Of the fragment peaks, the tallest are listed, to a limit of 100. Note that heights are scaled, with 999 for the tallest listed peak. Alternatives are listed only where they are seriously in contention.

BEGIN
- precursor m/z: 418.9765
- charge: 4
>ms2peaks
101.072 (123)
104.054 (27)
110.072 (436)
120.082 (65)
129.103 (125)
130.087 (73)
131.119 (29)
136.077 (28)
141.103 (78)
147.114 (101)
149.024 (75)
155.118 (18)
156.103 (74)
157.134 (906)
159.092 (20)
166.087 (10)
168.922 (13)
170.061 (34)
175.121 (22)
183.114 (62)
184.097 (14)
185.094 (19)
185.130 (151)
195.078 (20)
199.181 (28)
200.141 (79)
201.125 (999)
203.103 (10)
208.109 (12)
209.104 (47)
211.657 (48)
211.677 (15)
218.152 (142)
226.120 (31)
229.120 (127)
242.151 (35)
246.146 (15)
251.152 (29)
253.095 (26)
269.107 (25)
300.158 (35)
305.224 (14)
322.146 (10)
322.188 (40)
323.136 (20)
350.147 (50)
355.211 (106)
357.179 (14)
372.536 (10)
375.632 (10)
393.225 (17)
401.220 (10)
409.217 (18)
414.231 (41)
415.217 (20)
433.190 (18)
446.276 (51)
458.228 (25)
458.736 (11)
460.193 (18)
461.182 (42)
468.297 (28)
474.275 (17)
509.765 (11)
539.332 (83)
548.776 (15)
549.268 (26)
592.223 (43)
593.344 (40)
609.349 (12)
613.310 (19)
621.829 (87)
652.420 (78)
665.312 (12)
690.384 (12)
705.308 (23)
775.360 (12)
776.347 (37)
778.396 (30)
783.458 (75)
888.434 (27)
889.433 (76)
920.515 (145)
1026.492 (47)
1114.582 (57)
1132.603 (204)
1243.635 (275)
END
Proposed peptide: AIDIQPDHMLALHAK, 99%
Precursor error: +0.1 ppm
Explained intensity: 77%
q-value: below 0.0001
Observed mass: 1671.877 Da
Order taken from the database: I4-Q5, P6-D7
Identified fragments: 101.072: imm(Q) | 104.054: imm(M) | 110.072: imm(H) | 129.103: y1-H2O | 130.087: y1-NH3 | 147.114: y1 | 157.134: a2 | 185.130: b2 | 200.141: y2-H2O | 201.125: y2-NH3 | 209.104: internal-HA | 218.152: y2 | 226.120: internal-QP | 229.120: internal-ID | 242.151: internal-IQ | 251.152: internal-LH | 253.095: internal-DH | 269.107: internal-HM | 300.158: b3 | 322.188: internal-ALH | 350.147: internal-PDH | 355.211: y3 | 357.179: internal-DIQ | 393.225: internal-ALHA | 401.220: y14 4+ | 468.297: y4 | 509.765: y9-NH3 2+ | 539.332: y5 | 621.829: y11-H2O 2+ | 652.420: y6 | 665.312: internal-PDHMLA | 783.458: y7 | 920.515: y8 | 1114.582: y10-H2O | 1132.603: y10 | 1243.635: y11-NH3

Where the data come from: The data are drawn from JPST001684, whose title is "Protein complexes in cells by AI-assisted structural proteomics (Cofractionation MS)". Sample origin: Bacillus subtilis subsp. subtilis str. 168. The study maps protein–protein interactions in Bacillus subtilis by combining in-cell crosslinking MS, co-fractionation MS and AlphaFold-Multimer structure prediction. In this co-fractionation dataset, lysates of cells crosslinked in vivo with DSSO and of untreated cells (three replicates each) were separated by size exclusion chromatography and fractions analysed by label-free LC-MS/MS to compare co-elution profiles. Conditions of this sample: strain: 168. The digest was prepared with trypsin. Instrument used: Q Exactive.